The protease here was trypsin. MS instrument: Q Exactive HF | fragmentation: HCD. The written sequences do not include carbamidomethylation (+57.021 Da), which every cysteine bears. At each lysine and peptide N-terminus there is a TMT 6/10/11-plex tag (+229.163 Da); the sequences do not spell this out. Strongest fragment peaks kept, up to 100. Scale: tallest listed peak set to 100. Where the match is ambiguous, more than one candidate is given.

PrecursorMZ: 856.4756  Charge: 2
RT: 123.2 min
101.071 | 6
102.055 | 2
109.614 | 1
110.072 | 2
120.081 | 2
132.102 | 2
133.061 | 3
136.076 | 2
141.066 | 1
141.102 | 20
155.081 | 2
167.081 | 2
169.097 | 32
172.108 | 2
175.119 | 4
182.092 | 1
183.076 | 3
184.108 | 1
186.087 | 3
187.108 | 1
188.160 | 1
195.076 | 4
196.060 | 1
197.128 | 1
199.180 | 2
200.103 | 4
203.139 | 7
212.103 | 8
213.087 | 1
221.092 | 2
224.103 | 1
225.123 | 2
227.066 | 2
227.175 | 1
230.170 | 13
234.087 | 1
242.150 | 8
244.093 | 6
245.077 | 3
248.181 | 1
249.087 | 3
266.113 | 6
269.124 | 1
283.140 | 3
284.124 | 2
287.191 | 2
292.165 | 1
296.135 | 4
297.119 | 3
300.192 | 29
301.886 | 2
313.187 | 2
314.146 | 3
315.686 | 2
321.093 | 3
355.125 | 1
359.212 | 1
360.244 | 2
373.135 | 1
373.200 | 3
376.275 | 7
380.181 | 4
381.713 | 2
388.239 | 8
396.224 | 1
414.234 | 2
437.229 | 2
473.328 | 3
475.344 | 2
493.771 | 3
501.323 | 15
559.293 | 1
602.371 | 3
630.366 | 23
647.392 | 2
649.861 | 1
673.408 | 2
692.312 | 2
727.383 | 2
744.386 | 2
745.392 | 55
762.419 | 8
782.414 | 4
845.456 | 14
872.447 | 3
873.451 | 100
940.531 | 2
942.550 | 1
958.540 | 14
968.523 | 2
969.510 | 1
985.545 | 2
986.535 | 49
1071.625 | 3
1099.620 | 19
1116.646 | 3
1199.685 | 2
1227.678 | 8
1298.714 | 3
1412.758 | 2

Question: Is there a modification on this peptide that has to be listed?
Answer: No.

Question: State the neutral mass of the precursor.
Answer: Multiplying (m/z − 1.00728) by 2 gives a neutral mass of 1710.937 Da.

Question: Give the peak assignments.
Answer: 873.45 b6 | 745.39 b5 | 986.54 b7 | 169.10 int PA | 300.19 y3 | 630.37 b4 | 141.10 int PA-CO | 1099.62 b8 | 501.32 b3 | 958.54 a7 | 845.46 a6 | 230.17 cleaved tag | 212.10 int NP | 1227.68 b9 | 388.24 b2 | 242.15 int QI | 203.14 y2 | 244.09 int DQ | 101.07 Imm-Q | 200.10 int QA | 314.15 int QAN | 283.14 int ANP | 473.33 a3 | 602.37 a4 | 186.09 int AN | 1071.63 a8 | 245.08 int ED | 1298.71 b10 | 727.38 b5-H2O | 968.52 b7-H2O | 287.19 b1 | 102.06 Imm-E | 1199.69 a9 | 313.19 int IQA | 414.23 y4 | 360.24 a2 | 1412.76 b11 | 172.11 int QA-CO | 199.18 int II-CO | 132.10 y1 | 227.07 int ED-H2O | 373.14 int EDQ | 355.13 int EDQ-H2O | 184.11 int NP-CO | 969.51 b7-NH3 | 227.18 int II | 396.22 y4-H2O

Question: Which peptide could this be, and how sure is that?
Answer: GTLEDQIIQANPAL
Est. probability: 99%

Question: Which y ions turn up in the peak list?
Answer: y1, y2, y3 and y4.

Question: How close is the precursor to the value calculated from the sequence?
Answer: The theoretical value, m/z 856.4750, yields a relative error of +0.7 ppm.